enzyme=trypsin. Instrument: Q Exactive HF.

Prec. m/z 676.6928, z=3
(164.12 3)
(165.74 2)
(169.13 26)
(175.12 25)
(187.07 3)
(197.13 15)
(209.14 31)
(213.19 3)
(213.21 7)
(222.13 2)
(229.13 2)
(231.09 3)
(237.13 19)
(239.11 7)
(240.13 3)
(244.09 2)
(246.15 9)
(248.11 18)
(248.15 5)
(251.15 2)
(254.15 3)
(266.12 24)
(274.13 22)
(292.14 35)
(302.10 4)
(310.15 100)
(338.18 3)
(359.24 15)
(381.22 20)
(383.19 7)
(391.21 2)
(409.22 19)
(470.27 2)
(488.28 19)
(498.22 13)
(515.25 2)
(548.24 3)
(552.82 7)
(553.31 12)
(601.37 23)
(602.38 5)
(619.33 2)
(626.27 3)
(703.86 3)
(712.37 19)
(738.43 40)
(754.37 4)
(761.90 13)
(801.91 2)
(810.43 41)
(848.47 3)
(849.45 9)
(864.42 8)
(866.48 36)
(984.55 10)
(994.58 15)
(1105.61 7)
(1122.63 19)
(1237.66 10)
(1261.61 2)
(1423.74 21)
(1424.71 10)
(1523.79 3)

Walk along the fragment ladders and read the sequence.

Precursor at m/z 676.6928 and 3+, hence neutral mass 2027.057 Da.

y series | from C-terminus | start H2O + H+ (19.018):
y1 175.12: +156.10 = R
y2 246.15: +71.03 = A
y3 359.24: +113.09 = L/I
y4 488.28: +129.04 = E
y5 601.37: +113.09 = L/I
y6 738.43: +137.06 = H
y7 866.48: +128.05 = Q
y8 994.58: +128.10 = K
y9 1122.63: +128.05 = Q
y10 1237.66: +115.03 = D
y(n) 1423.74: +186.08 = a gap, perhaps W, or A + D, or E + G
Gap from the last y ion to MH+: 604.32 = residues left unassigned

b ladder as read from the N-terminus, with a proton (1.007) as the base:
b(n) 310.15: +309.14 = residues left unassigned
b(n) 409.22: +99.07 = V

Given the precursor mass, the b ion at 409.22 and the y ion at 1423.74 break bonds that are 196.11 apart: a gap, perhaps P + V

Result: {309.14}V{196.11}{186.08}DQKQHLELAR, incomplete where a mass is shown. L stands for leucine or isoleucine, which have the same mass.

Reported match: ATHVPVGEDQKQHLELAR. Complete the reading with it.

- ATH: calculated 309.144, observed 309.14
- PV: calculated 196.121, observed 196.11
- GE: calculated 186.064, observed 186.08
The peptide's calculated mass is 2027.055 Da.

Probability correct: 99%
Peaks accounted for: 310.15 -> b3, 810.43 -> y14 2+, 738.43 -> y6, 866.48 -> y7, 292.14 -> b3-H2O, 209.14 -> int(HV-CO), 169.13 -> int(VP-CO), 175.12 -> y1, 266.12 -> int(QH), 601.37 -> y5, 1423.74 -> y12, 381.22 -> a4, 237.13 -> int(HV), 712.37 -> y12 2+, 488.28 -> y4, 409.22 -> b4, 1122.63 -> y9, 359.24 -> y3, 994.58 -> y8, 197.13 -> int(VP), 498.22 -> int(PVGED), 761.90 -> y13 2+, 553.31 -> y9-NH3 2+, 1237.66 -> y10, 849.45 -> y7-NH3, 246.15 -> y2, 552.82 -> y9-H2O 2+, 1105.61 -> y9-NH3, 383.19 -> int(PVGE), 239.11 -> int(TH), 302.10 -> int(GED), 703.86 -> y12-NH3 2+, 254.15 -> int(PVG), 1523.79 -> b14-NH3, 187.07 -> int(GE), 848.47 -> y7-H2O, 626.27 -> int(PVGEDQ), 338.18 -> int(THV), 801.91 -> y14-NH3 2+, 229.13 -> y2-NH3, 244.09 -> int(DQ), 251.15 -> int(HL), 391.21 -> b4-H2O, 619.33 -> y10 2+, 470.27 -> y4-H2O